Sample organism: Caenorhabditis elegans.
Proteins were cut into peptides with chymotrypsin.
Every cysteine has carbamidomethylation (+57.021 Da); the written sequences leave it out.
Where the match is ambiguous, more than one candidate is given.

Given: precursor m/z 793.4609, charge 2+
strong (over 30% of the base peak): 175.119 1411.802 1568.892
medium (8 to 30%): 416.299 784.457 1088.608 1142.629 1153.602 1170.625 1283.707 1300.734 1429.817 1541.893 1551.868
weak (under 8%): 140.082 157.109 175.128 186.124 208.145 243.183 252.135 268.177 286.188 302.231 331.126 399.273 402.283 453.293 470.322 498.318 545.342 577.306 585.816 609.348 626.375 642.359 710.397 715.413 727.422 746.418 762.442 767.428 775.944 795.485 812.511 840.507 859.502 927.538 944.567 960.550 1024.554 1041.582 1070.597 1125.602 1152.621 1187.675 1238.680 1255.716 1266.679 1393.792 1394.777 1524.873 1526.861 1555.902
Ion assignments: 175.119 y1 +R; 416.299 y3 +IK; 545.342 y4 +E; 746.418 y6 +SN; 859.502 y7 +I; 960.550 y8 +T; 1088.608 y9 +Q; 1187.675 y10 +V; 1429.817 y12 +KN; 715.413 y12(2+); 498.318 b4; 626.375 b5 +Q; 727.422 b6 +T; 840.507 b7 +I; 927.538 b8 +S; 1041.582 b9 +N; 1170.625 b10 +E; 585.816 b10(2+); 1283.707 b11 +I; 642.359 b11(2+); 1411.802 b12 +K; 157.109 y1-H2O; 286.188 y2-NH3; 399.273 y3-NH3; 1070.597 y9-H2O; 268.177 b2-NH3; 609.348 b5-NH3; 710.397 b6-NH3; 1024.554 b9-NH3; 1152.621 b10-H2O; 1153.602 b10-NH3; 577.306 b10-NH3(2+); 1266.679 b11-NH3; 1393.792 b12-H2O; 1394.777 b12-NH3; 470.322 a4; 812.511 a7; 1142.629 a10; 1255.716 a11; 784.457 parent-H2O(2+); 331.126 int(SNE)
Peptide call: RKNVQTISNEIKR [99%]
Molecular formula: C66H120N24O21
Error: +0.8 ppm
Intensity explained: 62%
Bond coverage: 11 of 12
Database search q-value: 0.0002
Peptide ends: one end was not made by the enzyme
Residues whose order the peaks leave open: K2-N3